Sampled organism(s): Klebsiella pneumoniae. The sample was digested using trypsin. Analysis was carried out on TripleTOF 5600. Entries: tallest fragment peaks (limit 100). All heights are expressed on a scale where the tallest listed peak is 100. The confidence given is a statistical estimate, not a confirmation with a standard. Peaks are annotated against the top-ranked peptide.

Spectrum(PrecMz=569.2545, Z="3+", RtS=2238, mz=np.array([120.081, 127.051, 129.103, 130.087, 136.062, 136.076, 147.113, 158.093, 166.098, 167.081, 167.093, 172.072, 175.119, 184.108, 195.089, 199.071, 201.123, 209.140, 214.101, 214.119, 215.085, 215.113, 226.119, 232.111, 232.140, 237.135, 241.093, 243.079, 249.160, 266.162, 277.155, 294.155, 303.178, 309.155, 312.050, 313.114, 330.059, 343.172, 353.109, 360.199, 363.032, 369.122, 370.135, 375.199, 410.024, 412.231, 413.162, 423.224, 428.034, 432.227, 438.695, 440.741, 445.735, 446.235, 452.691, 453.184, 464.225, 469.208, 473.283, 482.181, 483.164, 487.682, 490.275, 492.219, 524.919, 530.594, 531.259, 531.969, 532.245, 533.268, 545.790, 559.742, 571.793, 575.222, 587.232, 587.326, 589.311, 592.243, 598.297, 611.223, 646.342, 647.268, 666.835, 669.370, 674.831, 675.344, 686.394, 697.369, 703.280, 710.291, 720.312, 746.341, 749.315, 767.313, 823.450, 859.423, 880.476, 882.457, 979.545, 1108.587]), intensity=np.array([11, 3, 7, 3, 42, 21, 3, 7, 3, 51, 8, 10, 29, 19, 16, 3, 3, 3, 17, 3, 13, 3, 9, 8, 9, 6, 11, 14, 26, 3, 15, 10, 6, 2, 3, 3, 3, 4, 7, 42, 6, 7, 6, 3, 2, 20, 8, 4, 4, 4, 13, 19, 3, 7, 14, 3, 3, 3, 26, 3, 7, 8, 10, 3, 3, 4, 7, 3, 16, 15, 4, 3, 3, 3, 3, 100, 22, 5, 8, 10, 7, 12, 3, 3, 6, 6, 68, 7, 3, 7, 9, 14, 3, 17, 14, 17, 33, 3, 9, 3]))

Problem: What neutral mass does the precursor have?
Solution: M = (m/z − 1.00728) × 3 = 1704.742 Da.

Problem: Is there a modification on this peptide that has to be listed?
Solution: Yes (phosphorylation on S5).

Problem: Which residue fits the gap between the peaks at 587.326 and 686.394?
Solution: The match is valine (V): gap 99.068, residue mass 99.068.

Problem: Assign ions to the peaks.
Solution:
175.12 → y1 +R
232.14 → y2 +G
303.18 → y3 +A
360.20 → y4 +G
473.28 → y5 +L
587.33 → y6 +N
686.39 → y7 +V
823.45 → y8 +H
412.23 → y8++
880.48 → y9 +G
440.74 → y9++
979.55 → y10 +V
490.28 → y10++
1108.59 → y11 +E
158.09 → y1-NH3
215.11 → y2-NH3
343.17 → y4-NH3
669.37 → y7-NH3
432.23 → y9-NH3++
545.79 → y11-H2O++
589.31 → y12-H3PO4++
243.08 → b2-NH3
413.16 → b4-H2O
232.11 → a2
167.09 → internal GH-CO
172.07 → internal GN
195.09 → internal GH
209.14 → internal HV-CO
214.12 → internal VN
237.14 → internal HV
294.16 → internal VGH

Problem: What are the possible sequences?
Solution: QMGNS[+79.9663]EVGHVNLGAGR
Probability correct: 99%
Lower-ranked matches: none close